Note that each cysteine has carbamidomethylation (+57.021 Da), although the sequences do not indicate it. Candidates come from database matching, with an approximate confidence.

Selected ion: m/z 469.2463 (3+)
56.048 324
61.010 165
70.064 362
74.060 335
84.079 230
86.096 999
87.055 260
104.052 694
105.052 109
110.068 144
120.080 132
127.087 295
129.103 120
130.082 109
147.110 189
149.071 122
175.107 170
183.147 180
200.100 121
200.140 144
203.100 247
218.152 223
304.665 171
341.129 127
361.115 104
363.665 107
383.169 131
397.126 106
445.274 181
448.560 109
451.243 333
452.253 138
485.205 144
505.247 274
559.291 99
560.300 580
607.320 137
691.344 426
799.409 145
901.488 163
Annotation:
147.11  y1 +K
74.06  y1²⁺
218.15  y2 +A
445.27  y4 +NI
560.30  y5 +D
691.34  y6 +M
901.49  y8 +PL
451.24  y8²⁺
203.10  b2 +TT
505.25  b4 +MK[Carbamyl]
129.10  y1-H2O
200.14  y2-H2O
175.11  a2
361.12  MDN internal
70.06  immonium P
86.10  immonium L/I
87.06  immonium N
104.05  immonium M
Candidates, best first:
  TTMK[Carbamyl]PLMDNIAK, 0.90
Mods: carbamylation on K4 | Molecular formula: C59H104N16O19S2 | Mass error: +4.7 ppm | Matched intensity: 63% | Order not fixed by the main ion series: M3-K4, P5-L6, N9-I10

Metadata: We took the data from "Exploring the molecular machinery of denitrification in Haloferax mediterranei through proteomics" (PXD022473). Sample organism: Haloferax mediterranei ATCC 33500. Experimental condition: strain: R-4 (ATCC 33500); material: membrane fraction (detergent micelles); genotype: wild type; treatment: anaerobic with 50 mM nitrate (denitrifying); time: 6 days anaerobic incubation; medium: 20% salt water with 0.5% yeast extract; extract: Triton X-100 solubilised membrane proteins; method: reversed-phase peptide LC, positive ESI QTOF, Auto MS/MS. The peptides result from digestion with trypsin. The fragmentation method was CID.